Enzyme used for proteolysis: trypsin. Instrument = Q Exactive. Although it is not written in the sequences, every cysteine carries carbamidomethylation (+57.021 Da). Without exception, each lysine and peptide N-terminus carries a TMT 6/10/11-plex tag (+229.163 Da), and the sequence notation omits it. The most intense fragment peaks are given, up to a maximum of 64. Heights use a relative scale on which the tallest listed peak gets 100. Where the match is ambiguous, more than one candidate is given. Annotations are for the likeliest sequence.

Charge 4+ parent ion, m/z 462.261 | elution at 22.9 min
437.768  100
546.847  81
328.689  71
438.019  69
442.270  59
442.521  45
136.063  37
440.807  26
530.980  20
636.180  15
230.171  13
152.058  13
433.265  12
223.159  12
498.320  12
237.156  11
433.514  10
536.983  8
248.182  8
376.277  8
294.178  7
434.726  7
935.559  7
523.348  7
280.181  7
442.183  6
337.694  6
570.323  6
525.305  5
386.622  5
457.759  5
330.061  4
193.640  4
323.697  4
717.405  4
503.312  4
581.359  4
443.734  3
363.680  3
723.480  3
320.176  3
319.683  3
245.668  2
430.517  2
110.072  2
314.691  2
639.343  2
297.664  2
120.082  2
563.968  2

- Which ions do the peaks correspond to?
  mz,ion
120.082,imm F
193.640,b_1^2+
230.171,cleaved tag
237.156,b_2^2+
294.178,b_3^2+
328.689,b_4-H3PO4^2+
376.277,y_1
434.726,b_6-H3PO4^2+
437.768,prec-H3PO4^4+
438.019,prec-H3PO4^4+ iso1
440.807,y_3^2+
457.759,prec-H2O^4+
498.320,y_4^2+
523.348,y_2
546.847,y_5^2+
570.323,b_3-NH3
581.359,y_6-H3PO4^2+

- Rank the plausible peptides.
  RSNS[Phospho]PDKFK - firm

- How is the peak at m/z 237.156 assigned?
  m/z 237.156 = b_2^2+; the first 2 residues (RS), charge 2+.

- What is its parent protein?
  Coiled-coil domain-containing protein 6 (CCDC6, Q16204), residues 416 to 424.

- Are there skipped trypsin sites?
  2 missed, following R1 and K7.

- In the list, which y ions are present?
  y1, y2, y3, y4 and y5.